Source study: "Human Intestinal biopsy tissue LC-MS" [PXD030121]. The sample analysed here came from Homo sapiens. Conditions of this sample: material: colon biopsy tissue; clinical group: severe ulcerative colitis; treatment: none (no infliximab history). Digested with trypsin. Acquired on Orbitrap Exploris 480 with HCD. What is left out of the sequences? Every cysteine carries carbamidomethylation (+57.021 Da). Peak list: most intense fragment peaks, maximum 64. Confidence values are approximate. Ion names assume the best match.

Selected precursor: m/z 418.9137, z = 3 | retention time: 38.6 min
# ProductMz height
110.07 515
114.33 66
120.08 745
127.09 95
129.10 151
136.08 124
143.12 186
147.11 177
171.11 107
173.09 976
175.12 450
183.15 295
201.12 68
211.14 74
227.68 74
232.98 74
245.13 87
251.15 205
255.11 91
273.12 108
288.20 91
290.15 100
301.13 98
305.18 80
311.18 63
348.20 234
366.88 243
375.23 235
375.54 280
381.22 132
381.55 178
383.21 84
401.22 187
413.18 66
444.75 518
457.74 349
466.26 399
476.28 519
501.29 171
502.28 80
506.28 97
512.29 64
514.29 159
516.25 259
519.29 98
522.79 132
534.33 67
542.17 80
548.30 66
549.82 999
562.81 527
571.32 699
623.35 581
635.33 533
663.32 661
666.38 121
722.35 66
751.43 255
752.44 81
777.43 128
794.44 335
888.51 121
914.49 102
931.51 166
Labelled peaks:
mz,ion
120.08,Imm-F
571.32,y9^2
623.35,y5
562.81,y9-NH3^2
476.28,y4
110.07,Imm-H
175.12,y1
466.26,y7^2
457.74,y7-NH3^2
794.44,y6
183.15,a2
375.23,y3
348.20,int(PLH)
251.15,int(LH)
931.51,y7
514.29,y8-NH3^2
522.79,y8^2
381.22,b6-H2O^2
777.43,y6-NH3
914.49,y7-NH3
288.20,y2
211.14,b2
201.12,int(SI)
311.18,y7^3
First choice: IPLHK(carb)FTSIR (85%)
Elemental formula: C58H95N17O14
Calculated mass: 1253.7244 Da
Explained intensity: 47%
Backbone bonds with an ion: 9 of 9
Protein match: Cathepsin D (CTSD, P07339)
Measured neutral mass: 1253.719 Da
Order not shown by the fragments: none